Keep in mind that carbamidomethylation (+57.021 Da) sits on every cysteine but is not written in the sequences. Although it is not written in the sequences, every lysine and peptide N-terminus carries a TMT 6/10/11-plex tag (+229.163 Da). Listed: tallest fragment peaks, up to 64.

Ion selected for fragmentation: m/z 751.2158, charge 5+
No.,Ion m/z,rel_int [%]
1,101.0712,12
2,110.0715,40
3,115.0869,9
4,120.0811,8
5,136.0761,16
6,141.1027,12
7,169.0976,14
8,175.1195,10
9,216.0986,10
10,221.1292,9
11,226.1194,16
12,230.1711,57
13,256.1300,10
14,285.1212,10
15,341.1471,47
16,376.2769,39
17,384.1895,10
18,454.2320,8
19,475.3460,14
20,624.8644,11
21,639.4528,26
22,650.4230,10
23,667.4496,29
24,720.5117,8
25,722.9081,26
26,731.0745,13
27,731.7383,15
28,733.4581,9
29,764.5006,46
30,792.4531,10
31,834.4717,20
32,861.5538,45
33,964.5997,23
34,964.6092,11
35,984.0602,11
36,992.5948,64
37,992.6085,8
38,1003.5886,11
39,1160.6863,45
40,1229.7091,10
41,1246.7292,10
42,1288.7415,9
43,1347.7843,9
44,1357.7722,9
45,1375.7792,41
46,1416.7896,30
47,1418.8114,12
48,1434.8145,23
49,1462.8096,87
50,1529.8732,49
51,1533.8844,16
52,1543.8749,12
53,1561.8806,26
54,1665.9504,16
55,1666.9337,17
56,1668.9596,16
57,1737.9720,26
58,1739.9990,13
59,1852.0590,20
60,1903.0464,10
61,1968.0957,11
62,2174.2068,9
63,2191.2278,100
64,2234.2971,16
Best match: RAPLPPMPASQSVPQDLAHIQERPASCIVK
Confidence in the match: 0.99
Error: -0.1 ppm; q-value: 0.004; Precursor neutral mass: 3751.043 Da; Order taken from the database: R1-L4, P8-A9, S10-Q11, P14-L17, E22-R23, P24-I28
Fragment matches: 376.2769 y1 | 475.3460 y2 | 1003.5886 y7 | 1288.7415 y9 | 1416.7896 y10 | 1529.8732 y11 | 1666.9337 y12 | 1737.9720 y13 | 731.0745 y17^3 | 667.4496 b4 | 764.5006 b5 | 861.5538 b6 | 992.5948 b7 | 1160.6863 b9 | 1375.7792 b11 | 1462.8096 b12 | 1561.8806 b13 | 650.4230 b4-NH3 | 1229.7091 b10-H2O | 1357.7722 b11-H2O | 722.9081 b12-H2O^2 | 1543.8749 b13-H2O | 639.4528 a4 | 964.5997 a7 | 1347.7843 a11 | 1434.8145 a12 | 1533.8844 a13 | 141.1027 int. AP-CO | 169.0976 int. AP | 216.0986 int. SQ | 226.1194 int. PQ | 256.1300 int. PAS | 341.1471 int. PQD | 384.1895 int. PASQ | 454.2320 int. PQDL | 101.0712 Imm-Q | 110.0715 Imm-H | 230.1711 cleaved tag

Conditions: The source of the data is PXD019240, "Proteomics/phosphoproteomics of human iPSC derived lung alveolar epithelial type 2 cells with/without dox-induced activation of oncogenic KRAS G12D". Biological source: Homo sapiens. The sample: strain: iPSC line with NKX2-1 GFP and SFTPC tdTomato reporters; material: iPSC-derived alveolar epithelial type 2 cells; genotype: doxycycline-inducible KRAS G12D in AAVS1; extract: whole proteome; tmt mix: doxycycline vs vehicle. enzyme=trypsin. Source instrument: Q Exactive HF-X. Multiply charged fragments may be listed at their singly charged m/z, since the data were charge-deconvoluted.